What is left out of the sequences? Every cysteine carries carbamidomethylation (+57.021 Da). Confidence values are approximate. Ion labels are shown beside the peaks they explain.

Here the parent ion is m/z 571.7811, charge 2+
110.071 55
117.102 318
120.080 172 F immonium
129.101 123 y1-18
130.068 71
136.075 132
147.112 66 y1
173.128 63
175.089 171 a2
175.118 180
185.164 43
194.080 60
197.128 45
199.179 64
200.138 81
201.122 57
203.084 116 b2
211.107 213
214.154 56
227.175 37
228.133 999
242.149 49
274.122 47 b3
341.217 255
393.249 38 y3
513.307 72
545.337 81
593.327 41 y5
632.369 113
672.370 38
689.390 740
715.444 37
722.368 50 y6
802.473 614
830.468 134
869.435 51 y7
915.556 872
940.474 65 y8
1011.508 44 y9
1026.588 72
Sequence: MAAFEAEFVK
Estimated probability: 0.90
Theoretical neutral mass: 1141.5478 Da; Precursor error: -0.1 ppm; Cleavages seen: 7 of 9; Neutral mass: 1141.548 Da; Stretches of unproven order: A6-E7, F8-V9

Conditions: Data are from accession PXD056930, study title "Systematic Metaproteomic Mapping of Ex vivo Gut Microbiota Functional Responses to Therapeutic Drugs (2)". Conditions of this sample: organism: human gut metagenome; material: feces (ex vivo cultured gut microbiota). For digestion, trypsin was used. Measured on Orbitrap Exploris 480 (HCD).